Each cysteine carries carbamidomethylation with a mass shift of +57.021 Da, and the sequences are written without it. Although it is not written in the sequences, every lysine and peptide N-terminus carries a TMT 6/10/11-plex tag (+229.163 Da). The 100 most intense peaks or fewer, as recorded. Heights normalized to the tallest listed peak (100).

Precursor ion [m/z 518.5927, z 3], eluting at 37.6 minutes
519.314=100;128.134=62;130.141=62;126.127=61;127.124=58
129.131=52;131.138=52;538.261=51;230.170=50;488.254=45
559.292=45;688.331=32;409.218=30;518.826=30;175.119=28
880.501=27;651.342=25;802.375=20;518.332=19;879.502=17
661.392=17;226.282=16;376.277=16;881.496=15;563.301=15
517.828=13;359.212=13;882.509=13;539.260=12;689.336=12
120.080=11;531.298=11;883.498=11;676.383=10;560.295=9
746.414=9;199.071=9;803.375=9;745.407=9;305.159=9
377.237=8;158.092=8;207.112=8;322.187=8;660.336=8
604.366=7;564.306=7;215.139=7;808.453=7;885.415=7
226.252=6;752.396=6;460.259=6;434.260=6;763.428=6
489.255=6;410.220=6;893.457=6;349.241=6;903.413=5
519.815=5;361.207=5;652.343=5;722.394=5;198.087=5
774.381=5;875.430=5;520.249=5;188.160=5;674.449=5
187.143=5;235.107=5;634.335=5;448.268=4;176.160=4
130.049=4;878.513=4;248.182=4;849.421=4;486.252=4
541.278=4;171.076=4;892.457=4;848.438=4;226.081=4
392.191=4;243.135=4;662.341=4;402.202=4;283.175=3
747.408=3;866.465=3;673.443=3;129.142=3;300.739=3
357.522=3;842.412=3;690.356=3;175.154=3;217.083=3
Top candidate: EEAENTLQ[Deamidated]SFR (prob. 0.99)
Elemental formula: C63[13C]4H105N16[15N]O25
Precursor mass error: -0.6 ppm
Intensity explained: 63%
Taxon: Homo sapiens
Precursor neutral mass: 1552.756 Da
Explained peaks: 120.080 [immonium F]; 126.127 [tag reporter]; 127.124 [tag reporter]; 128.134 [tag reporter]; 129.131 [tag reporter]; 129.142 [tag reporter]; 130.141 [tag reporter]; 131.138 [tag reporter]; 158.092 [y1-NH3]; 175.119 [y1]; 187.143 [int(TL-CO)]; 199.071 [int(Q[Deamidated]S-H2O)]; 207.112 [int(SF-CO)]; 215.139 [int(TL)]; 217.083 [int(Q[Deamidated]S)]; 230.170 [whole tag]; 235.107 [int(SF)]; 243.135 [int(LQ[Deamidated])]; 305.159 [y2-NH3]; 322.187 [y2]; 359.212 [b1]; 392.191 [y3-NH3]; 409.218 [y3]; 410.220 [y3 iso1]; 460.259 [a2]; 488.254 [b2]; 489.255 [b2 iso1]; 520.249 [y4-H2O]; 531.298 [a3]; 538.261 [y4]; 539.260 [y4 iso1]; 541.278 [b3-H2O]; 559.292 [b3]; 560.295 [b3 iso1]; 651.342 [y5]; 652.343 [y5 iso1]; 660.336 [a4]; 688.331 [b4]; 689.336 [b4 iso1]; 752.396 [y6]; 774.381 [a5]; 802.375 [b5]; 803.375 [b5 iso1]; 885.415 [b6-H2O]

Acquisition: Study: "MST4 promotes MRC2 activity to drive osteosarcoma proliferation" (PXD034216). In terms of species, the sample is from Homo sapiens. Recorded for this sample: strain: SaOS-2; material: osteosarcoma cells; tmt mix: MST4 overexpression and empty vector control, three replicates each. The enzyme used for digestion was trypsin. Instrument: Orbitrap Fusion (fragmentation by HCD).